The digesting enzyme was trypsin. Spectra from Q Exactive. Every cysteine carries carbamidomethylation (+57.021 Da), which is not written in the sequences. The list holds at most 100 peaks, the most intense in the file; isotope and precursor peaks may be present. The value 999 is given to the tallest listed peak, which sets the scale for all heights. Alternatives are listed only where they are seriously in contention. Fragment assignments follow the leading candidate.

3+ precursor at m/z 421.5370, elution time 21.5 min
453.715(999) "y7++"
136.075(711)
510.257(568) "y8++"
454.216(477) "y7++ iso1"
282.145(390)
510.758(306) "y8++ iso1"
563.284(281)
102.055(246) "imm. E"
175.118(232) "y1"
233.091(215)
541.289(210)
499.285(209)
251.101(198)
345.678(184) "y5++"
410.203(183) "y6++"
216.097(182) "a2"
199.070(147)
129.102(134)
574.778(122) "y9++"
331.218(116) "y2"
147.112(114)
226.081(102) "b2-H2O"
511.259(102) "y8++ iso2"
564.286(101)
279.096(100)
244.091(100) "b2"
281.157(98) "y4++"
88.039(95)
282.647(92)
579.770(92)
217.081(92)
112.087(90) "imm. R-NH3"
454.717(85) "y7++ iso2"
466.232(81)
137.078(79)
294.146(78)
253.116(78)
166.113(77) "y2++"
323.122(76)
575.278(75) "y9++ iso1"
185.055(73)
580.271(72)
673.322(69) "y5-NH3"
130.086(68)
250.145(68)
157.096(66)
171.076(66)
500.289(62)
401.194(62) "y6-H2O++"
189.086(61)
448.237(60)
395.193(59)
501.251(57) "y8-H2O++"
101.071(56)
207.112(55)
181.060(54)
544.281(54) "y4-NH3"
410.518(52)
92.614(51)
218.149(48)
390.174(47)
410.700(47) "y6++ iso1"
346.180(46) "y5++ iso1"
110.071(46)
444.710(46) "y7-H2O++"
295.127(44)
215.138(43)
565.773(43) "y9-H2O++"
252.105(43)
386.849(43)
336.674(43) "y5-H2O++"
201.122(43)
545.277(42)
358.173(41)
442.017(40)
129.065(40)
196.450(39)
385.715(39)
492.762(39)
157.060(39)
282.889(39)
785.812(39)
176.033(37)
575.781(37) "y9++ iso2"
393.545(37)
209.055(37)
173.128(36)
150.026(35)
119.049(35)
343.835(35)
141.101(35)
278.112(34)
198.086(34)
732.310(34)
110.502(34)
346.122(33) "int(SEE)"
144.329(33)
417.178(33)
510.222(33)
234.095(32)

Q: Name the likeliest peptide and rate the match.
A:
* NELSEETERR (0.99)

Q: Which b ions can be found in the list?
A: b2.

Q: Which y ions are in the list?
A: y1, y2, y4, y5, y6, y7, y8 and y9.

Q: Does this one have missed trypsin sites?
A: After R9; 1 in total.

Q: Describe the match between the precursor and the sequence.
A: The calculated m/z equals 421.5372; accordingly, the error equals -0.5 ppm.